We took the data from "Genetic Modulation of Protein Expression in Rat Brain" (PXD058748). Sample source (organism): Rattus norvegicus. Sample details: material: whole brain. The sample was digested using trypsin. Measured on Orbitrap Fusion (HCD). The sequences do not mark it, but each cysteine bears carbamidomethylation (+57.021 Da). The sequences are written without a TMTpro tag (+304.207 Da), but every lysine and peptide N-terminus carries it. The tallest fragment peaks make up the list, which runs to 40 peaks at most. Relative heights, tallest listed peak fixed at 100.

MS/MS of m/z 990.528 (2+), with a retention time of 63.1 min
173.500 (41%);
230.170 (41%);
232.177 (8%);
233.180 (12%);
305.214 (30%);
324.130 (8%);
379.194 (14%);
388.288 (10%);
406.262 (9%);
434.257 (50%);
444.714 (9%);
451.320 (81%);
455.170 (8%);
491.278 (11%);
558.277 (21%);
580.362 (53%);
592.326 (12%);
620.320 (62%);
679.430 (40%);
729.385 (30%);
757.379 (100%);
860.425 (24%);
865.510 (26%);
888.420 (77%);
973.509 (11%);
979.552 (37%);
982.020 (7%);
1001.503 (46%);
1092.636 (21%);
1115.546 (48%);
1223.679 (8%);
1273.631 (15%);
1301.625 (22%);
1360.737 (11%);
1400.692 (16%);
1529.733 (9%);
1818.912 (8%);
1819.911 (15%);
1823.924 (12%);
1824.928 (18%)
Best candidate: EGEHMINWVEK [99%]
Mods: only the fixed ones
Share of listed intensity explained: 83%
Bonds covered: 10 of 10
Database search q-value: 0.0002
Order taken from the database: none
Peak labels: 305.214 tag ion, 324.130 int GEH, 406.262 a1, 434.257 b1, 444.714 b5 2+, 451.320 y1, 455.170 int GEHM, 491.278 b2, 558.277 b7 2+, 580.362 y2, 592.326 a3, 620.320 b3, 679.430 y3, 729.385 a4, 757.379 b4, 860.425 a5, 865.510 y4, 888.420 b5, 973.509 a6, 979.552 y5, 982.020 precursor-NH3 2+, 1001.503 b6, 1092.636 y6, 1115.546 b7, 1223.679 y7, 1273.631 a8, 1301.625 b8, 1360.737 y8, 1400.692 b9, 1529.733 b10